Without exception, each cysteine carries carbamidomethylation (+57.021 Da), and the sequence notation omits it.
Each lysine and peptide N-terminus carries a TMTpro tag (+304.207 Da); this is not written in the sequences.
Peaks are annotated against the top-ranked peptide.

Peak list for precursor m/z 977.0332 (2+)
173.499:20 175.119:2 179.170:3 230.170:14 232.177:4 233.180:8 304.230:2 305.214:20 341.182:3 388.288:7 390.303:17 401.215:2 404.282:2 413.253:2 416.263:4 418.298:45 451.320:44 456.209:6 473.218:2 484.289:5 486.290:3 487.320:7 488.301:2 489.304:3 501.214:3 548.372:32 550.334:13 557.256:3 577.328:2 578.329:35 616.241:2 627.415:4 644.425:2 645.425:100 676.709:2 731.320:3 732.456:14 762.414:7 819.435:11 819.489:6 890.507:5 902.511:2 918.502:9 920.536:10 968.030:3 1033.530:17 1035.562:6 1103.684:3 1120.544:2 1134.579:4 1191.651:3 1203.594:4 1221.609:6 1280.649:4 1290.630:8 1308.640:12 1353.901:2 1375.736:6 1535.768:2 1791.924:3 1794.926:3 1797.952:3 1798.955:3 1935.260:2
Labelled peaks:
y1: 451.320
y2: 548.372
y3: 645.425
y4: 732.456
y5: 819.489
y6: 920.536
y7: 1035.562
y9: 1191.651
y11: 1375.736
y12: 1535.768
b1: 418.298
b2: 578.329
b4: 762.414
b5: 819.435
b6: 918.502
b7: 1033.530
b8: 1134.579
b9: 1221.609
b10: 1308.640
y3-H2O: 627.415
b9-H2O: 1203.594
b10-H2O: 1290.630
a1: 390.303
a2: 550.334
a6: 890.507
a10: 1280.649
precursor-H2O 2+: 968.030
internal PSGV: 341.182
internal PSGVD: 456.209
internal PSGVDT: 557.256
tag ion: 305.214
Best candidate: LCPSGVDTSSPPK
Est. probability: 0.99
Modified residues: only the fixed ones | Mass error: -0.8 ppm | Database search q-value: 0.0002 | Residues whose order the peaks leave open: P3-S4

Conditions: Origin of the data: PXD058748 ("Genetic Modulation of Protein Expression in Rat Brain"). Biological source: Rattus norvegicus. Conditions of this sample: material: whole brain. Protease for the digest: trypsin. The mass spectrometer used was Orbitrap Fusion, with HCD as the fragmentation method.